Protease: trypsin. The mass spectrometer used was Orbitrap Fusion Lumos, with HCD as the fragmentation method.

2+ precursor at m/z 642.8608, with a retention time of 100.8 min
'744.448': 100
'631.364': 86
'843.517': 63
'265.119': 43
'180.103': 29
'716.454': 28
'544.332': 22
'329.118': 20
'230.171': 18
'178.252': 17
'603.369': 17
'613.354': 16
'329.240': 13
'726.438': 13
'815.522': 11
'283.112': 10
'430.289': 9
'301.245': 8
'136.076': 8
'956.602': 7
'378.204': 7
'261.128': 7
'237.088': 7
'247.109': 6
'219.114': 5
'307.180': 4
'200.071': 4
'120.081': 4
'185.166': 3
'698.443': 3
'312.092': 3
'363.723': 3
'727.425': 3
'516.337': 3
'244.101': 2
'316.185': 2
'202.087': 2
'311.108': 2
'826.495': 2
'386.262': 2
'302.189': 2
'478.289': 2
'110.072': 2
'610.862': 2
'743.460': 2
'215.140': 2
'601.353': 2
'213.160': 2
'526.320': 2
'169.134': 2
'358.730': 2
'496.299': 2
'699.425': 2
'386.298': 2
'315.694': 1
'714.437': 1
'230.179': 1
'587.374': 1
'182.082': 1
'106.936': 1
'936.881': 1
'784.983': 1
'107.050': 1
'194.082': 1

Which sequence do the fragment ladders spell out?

Neutral precursor mass: 1283.707 Da, from m/z 642.8608 at charge 2+.

The b-ion series, read from the N-terminus, with a start of 1.007 (one proton):
b1 329.240: +328.233 = V with the terminal +229.16
b2 430.289: +101.049 = T
b3 544.332: +114.043 = N
b4 631.364: +87.032 = S
b5 744.448: +113.084 = L/I
b6 843.517: +99.069 = V
b7 956.602: +113.085 = L/I
From the last b ion to the whole peptide (MH+, less water): 310.10 = a gap that may be M(+15.99) + Y (this step gives no order)

These steps get as far as [TMT6plex]-VTNSLVL<310.10>, leaving the gaps open. Any L could be I.

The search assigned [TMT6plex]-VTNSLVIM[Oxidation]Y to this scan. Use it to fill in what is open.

- M[Oxidation]Y: calculated 310.099, observed 310.10
Its calculated mass is 1283.700 Da, and the precursor gives 1283.707.

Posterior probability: 99%
Explained peaks: [(136.076, "immonium Y"), (182.082, "y1"), (185.166, "internal LV-CO"), (213.160, "internal LV"), (230.171, "intact tag"), (261.128, "internal IM[Oxidation]"), (265.119, "y2-CH4SO"), (301.245, "a1"), (311.108, "y2-H2O"), (329.118, "y2"), (329.240, "b1"), (378.204, "y3-CH4SO"), (430.289, "b2"), (516.337, "a3"), (526.320, "b3-H2O"), (544.332, "b3"), (603.369, "a4"), (610.862, "precursor-CH4SO²⁺"), (613.354, "b4-H2O"), (631.364, "b4"), (716.454, "a5"), (726.438, "b5-H2O"), (727.425, "b5-NH3"), (744.448, "b5"), (815.522, "a6"), (826.495, "b6-NH3"), (843.517, "b6"), (956.602, "b7")]